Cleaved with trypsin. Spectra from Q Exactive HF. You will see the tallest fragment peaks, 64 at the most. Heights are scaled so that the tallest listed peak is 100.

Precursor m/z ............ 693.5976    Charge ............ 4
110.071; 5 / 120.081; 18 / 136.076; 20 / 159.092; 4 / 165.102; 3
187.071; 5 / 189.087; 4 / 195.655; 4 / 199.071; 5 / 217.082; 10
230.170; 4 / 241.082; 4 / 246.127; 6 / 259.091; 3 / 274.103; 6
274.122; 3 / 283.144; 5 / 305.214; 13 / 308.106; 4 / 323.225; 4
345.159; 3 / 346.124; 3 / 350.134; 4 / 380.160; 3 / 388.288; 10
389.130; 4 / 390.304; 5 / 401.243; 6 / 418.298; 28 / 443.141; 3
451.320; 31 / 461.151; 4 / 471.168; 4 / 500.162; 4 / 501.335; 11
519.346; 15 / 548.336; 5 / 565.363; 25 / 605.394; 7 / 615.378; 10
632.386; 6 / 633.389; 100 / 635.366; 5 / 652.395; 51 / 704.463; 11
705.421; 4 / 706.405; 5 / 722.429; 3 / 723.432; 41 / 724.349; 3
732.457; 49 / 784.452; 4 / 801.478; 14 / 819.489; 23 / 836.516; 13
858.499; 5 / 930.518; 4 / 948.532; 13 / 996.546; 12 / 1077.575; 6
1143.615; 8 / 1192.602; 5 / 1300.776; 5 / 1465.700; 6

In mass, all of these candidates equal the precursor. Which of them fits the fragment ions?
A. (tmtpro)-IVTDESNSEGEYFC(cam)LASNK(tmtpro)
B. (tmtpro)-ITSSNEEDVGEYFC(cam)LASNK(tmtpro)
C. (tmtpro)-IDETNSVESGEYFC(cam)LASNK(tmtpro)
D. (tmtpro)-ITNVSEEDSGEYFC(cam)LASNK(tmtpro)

D, sequence (tmtpro)-ITNVSEEDSGEYFC(cam)LASNK(tmtpro). Match counts for b and y ions: 9 for A, 10 for B, 10 for C and 16 for D.

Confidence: 0.99
Peaks accounted for: 451.320 [y1] | 565.363 [y2] | 652.395 [y3] | 723.432 [y4] | 836.516 [y5] | 996.546 [y6] | 1143.615 [y7] | 418.298 [b1] | 519.346 [b2] | 633.389 [b3] | 732.457 [b4] | 819.489 [b5] | 948.532 [b6] | 1077.575 [b7] | 1192.602 [b8] | 1465.700 [b11] | 548.336 [y2-NH3] | 635.366 [y3-NH3] | 705.421 [y4-H2O] | 706.405 [y4-NH3] | 501.335 [b2-H2O] | 615.378 [b3-H2O] | 801.478 [b5-H2O] | 930.518 [b6-H2O] | 390.304 [a1] | 605.394 [a3] | 704.463 [a4] | 187.071 [internal GE] | 189.087 [internal SE-CO] | 199.071 [internal SE-H2O] | 217.082 [internal SE] | 241.082 [internal EE-H2O] | 246.127 [internal C(cam)L-CO] | 259.091 [internal EE] | 274.103 [internal SGE] | 274.122 [internal C(cam)L] | 308.106 [internal FC(cam)] | 345.159 [internal C(cam)LA] | 346.124 [internal SEE] | 350.134 [internal GEY] | 389.130 [internal EDSG] | 461.151 [internal SEED] | 471.168 [internal YFC(cam)] | 120.081 [imm F] | 136.076 [imm Y] | 305.214 [whole tag]